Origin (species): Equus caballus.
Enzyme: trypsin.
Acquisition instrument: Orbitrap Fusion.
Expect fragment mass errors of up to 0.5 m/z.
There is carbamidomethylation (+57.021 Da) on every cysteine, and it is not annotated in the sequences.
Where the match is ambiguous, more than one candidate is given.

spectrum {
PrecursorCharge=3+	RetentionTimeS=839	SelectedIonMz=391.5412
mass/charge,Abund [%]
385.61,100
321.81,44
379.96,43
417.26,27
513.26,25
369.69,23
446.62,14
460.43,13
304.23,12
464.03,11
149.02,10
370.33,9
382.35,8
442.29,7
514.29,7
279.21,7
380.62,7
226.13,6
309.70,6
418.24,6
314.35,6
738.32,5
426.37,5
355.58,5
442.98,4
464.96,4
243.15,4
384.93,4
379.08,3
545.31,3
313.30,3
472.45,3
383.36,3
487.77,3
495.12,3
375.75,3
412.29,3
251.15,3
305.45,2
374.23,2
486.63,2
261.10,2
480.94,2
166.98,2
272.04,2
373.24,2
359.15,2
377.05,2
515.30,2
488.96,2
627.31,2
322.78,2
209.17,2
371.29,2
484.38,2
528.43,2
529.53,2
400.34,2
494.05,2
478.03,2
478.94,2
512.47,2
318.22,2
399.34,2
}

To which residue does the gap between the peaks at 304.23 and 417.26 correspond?
The residue mass of leucine or isoleucine (L/I) is 113.08, which matches the gap of 113.03.

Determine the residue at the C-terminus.
Arginine (R).

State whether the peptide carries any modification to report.
None to report.

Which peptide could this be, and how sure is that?
ECKIPQIER
Reliability: 99%
Other candidates: n/a

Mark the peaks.
304.23 → y2
321.81 → y5++
385.61 → parent-H2O+++
417.26 → y3
442.29 → y7++
513.26 → b4-H2O or y8-H2O++
545.31 → y4

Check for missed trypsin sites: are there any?
1 missed, following K3.

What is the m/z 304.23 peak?
m/z 304.23 is labelled y2, which refers to the last 2 residues (ER), charge 1+.

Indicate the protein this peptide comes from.
Complement factor H (CFH, F7E3H8), residues 576 to 584.